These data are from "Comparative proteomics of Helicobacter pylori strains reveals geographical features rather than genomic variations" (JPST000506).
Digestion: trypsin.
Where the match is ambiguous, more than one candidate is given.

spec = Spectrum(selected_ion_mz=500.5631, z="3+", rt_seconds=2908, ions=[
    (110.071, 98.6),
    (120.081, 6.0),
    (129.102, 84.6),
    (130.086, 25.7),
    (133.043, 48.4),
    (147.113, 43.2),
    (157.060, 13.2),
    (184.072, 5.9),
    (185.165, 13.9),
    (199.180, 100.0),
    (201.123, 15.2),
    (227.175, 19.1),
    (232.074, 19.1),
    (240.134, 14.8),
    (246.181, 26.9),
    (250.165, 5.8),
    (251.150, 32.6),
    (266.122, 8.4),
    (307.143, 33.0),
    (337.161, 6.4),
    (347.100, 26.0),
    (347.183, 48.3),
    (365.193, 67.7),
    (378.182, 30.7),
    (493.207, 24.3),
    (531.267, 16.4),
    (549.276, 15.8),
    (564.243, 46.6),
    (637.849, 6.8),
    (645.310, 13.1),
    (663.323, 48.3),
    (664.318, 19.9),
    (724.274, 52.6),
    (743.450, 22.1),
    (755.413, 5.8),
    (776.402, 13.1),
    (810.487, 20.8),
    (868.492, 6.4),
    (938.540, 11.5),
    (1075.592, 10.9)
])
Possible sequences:
#1 HLNPSNIC(cam)ADAC(cam)K 99%
Modified residues: carbamidomethylation on C8 and carbamidomethylation on C12
Monoisotopic mass: 1498.6657 Da
Mass error: +1.2 ppm
Matched intensity: 70%
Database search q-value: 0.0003
Measured neutral mass: 1498.667 Da
Ions assigned:
- immonium H, 110.071
- y1-H2O+, 129.102
- b3+, 365.193
- y6+, 724.274
- immonium C(cam), 133.043
- b3-H2O+, 347.183
- b6+, 663.323
- y5+, 564.243
- y1+, 147.113
- y2+, 307.143
- b2+, 251.150
- y3+, 378.182
- int(C(cam)AD), 347.100
- y1-NH3+, 130.086
- y4+, 493.207
- int(C(cam)A), 232.074
- b5-H2O+, 531.267
- b5+, 549.276
- b6-H2O+, 645.310
- b7+, 776.402